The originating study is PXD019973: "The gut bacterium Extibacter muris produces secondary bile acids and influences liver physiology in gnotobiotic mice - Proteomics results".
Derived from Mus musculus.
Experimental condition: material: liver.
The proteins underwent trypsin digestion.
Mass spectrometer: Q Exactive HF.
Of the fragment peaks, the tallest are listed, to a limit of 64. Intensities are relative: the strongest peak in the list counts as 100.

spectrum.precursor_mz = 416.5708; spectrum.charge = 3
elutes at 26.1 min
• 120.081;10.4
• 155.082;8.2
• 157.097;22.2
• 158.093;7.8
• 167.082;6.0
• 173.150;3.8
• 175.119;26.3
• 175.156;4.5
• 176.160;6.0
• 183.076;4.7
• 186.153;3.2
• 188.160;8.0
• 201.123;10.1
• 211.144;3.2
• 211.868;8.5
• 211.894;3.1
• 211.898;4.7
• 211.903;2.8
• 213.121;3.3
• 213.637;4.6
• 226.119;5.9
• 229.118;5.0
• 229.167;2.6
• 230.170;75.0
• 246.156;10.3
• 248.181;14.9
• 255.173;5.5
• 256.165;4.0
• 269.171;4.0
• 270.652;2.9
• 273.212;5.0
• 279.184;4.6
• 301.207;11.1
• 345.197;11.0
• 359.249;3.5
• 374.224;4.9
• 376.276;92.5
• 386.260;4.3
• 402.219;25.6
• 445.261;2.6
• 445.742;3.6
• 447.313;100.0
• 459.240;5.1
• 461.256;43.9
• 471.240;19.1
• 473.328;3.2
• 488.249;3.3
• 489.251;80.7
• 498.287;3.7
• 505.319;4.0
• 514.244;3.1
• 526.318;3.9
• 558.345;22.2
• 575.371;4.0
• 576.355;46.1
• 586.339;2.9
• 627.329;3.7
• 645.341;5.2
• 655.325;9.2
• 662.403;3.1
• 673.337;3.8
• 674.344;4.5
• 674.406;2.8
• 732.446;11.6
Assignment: [TMT6plex]-DGSPSQAK[TMT6plex]
Confidence: 99%
Modifications: a TMT 6/10/11-plex tag on the N-terminus and a TMT 6/10/11-plex tag on K8
Formula: C47[13C]8H92N12[15N]2O18
Theoretical neutral mass: 1246.6923 Da
Matched intensity: 60%
Bond coverage: 7 of 7
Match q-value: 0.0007
Order not shown by the fragments: none
Annotated peaks: 447.313: y(2)+, 376.276: y(1)+, 489.251: b(3)+, 230.170: whole tag, 461.256: a(3)+, 402.219: b(2)+, 558.345: y(3)-NH3+, 471.240: b(3)-H2O+, 345.197: b(1)+, 655.325: b(5)-H2O+, 645.341: a(5)+, 374.224: a(2)+, 575.371: y(3)+, 673.337: b(5)+, 359.249: y(1)-NH3+, 662.403: y(4)+